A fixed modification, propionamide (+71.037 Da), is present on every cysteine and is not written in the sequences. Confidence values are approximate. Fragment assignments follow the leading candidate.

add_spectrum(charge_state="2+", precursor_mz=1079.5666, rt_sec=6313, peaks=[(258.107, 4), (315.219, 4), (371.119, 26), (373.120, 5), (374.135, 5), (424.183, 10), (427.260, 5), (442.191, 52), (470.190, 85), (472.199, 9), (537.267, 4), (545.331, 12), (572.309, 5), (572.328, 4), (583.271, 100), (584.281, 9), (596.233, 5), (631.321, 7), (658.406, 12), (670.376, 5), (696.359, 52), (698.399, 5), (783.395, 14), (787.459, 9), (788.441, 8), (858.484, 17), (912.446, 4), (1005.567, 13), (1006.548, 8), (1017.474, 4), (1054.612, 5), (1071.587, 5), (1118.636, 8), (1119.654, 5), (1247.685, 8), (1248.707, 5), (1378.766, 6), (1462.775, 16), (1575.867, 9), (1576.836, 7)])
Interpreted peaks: y5 (545.331); y6 +L (658.406); y7 +E (787.459); y8 +A (858.484); y9 +F (1005.567); y10 +I (1118.636); y11 +E (1247.685); y14 +SGA (1462.775); y15 +L (1575.867); y15^2 (788.441); b4 (371.119); b5 +V (470.190); b6 +L (583.271); b7 +L (696.359); b8 +S (783.395); a5 (442.191); GAE internal (258.107)
Likeliest peptide: (pyro)-ESGDVLLSGAEIFAELGEVIK
Estimated confidence: medium, 75%
Also possible: -

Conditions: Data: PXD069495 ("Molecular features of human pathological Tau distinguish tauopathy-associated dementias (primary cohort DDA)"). The specimen is from Homo sapiens. Experimental condition: material: cerebral cortex; clinical group: Alzheimer disease; extract: sarkosyl-insoluble fraction. The digest was prepared with trypsin. Mass spectrometer: timsTOF Pro.